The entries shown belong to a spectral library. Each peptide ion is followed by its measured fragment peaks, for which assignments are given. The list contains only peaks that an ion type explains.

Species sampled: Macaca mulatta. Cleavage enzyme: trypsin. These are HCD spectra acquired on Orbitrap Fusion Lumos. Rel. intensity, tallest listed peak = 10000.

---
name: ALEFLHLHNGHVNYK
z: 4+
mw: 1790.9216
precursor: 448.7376
peakList:
  157.133: 10000  # a2
  609.811: 2781  # y10++
  968.467: 2620  # y8
  831.413: 2073  # y7
  185.128: 1908  # b2
  424.220: 1810  # y3
  147.113: 1786  # y1
  523.290: 1675  # y4
  484.741: 1598  # y8++
  666.349: 1466  # y11++
  740.391: 1377  # y12++ isotope
  310.177: 1373  # y2
  541.278: 1221  # y9++
  717.363: 1178  # y6
  406.877: 1085  # y10+++
  660.357: 909  # y5
  398.218: 823  # int(FLH)
  739.889: 797  # y12++
  408.202: 732  # int(NGHV)
  795.397: 726  # y13-H2O++
  601.302: 725  # y10-NH3++
  364.235: 675  # int(LHL)
Assignment confidence: almost certain, 99%